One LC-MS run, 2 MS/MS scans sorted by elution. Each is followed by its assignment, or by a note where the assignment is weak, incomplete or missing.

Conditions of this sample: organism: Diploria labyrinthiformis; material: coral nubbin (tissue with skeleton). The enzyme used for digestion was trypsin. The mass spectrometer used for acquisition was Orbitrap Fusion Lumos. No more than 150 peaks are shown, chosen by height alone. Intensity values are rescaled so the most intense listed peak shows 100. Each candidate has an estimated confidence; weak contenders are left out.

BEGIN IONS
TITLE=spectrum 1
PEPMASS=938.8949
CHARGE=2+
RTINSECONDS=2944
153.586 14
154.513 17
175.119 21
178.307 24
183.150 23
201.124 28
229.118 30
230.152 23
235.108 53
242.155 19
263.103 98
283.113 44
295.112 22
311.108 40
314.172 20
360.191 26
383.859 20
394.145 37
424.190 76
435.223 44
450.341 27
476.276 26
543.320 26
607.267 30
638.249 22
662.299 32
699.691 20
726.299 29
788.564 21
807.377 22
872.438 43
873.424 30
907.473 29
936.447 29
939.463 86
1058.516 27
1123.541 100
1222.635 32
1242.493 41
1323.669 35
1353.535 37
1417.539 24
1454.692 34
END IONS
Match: unidentified

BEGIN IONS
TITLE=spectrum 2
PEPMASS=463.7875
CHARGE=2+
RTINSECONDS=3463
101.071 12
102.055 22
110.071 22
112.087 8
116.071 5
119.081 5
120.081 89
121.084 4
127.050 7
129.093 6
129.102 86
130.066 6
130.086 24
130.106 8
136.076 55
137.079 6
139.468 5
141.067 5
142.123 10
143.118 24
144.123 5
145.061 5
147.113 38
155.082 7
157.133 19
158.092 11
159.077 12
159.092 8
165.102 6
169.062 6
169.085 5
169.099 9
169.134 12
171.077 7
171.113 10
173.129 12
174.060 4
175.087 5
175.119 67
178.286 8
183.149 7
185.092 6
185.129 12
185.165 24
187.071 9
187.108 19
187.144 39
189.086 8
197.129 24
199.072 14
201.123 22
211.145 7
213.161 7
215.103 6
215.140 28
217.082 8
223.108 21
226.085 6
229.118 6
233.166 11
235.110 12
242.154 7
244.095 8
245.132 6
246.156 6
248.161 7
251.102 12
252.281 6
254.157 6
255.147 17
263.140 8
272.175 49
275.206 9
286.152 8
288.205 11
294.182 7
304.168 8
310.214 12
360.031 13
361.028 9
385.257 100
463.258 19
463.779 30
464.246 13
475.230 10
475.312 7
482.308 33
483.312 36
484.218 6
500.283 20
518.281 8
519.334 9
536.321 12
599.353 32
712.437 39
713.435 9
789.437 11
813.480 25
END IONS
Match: LTLVDPLR
ID confidence: 99%
Runners-up: none close
Annotation:
| m/z | ion |
|---|---|
| 112.087 | imm. R-NH3 |
| 158.092 | y1-NH3 |
| 175.119 | y1 |
| 187.144 | a2 |
| 197.129 | b2-H2O |
| 215.140 | b2 |
| 288.205 | y2 |
| 310.214 | b3-H2O |
| 385.257 | y3 |
| 500.283 | y4 |
| 599.353 | y5 |
| 712.437 | y6 |
| 713.435 | y6 isotope |
| 813.480 | y7 |